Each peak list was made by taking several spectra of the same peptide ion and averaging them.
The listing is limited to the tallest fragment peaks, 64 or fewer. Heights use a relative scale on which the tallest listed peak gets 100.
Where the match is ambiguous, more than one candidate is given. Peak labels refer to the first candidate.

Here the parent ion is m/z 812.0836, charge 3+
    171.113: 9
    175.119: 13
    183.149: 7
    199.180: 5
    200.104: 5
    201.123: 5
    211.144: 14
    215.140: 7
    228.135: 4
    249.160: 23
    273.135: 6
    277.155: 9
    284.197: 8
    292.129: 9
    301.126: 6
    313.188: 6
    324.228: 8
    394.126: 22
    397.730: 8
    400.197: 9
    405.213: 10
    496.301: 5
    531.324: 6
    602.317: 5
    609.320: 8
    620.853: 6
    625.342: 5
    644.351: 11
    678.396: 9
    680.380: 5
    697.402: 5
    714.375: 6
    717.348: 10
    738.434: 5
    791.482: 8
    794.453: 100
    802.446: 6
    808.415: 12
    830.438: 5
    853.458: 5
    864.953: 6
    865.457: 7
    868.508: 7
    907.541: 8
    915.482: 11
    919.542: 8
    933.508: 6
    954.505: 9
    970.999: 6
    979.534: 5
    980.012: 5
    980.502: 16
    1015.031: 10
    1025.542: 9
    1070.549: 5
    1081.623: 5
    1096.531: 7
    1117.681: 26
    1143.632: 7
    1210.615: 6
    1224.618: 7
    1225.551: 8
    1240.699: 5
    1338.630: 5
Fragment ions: 175.119 (y1) | 249.160 (a2) | 277.155 (b2) | 405.213 (b3) | 531.324 (y5) | 678.396 (y6) | 791.482 (y7) | 808.415 (y14++) | 864.953 (y15++) | 865.457 (y15++ M+1) | 915.482 (y16++) | 919.542 (y8) | 970.999 (y17-H2O++) | 980.012 (y17++) | 1070.549 (y19-H2O++) | 1143.632 (y10)
Ranking:
1) LYQAQ[+0.9840]TLSQQESHQLFSAVVR 0.75
2) LYQ[+0.9840]AQTLSQQESHQLFSAVVR 0.25

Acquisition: The biological material was derived from Escherichia coli. Fragmentation was done with HCD.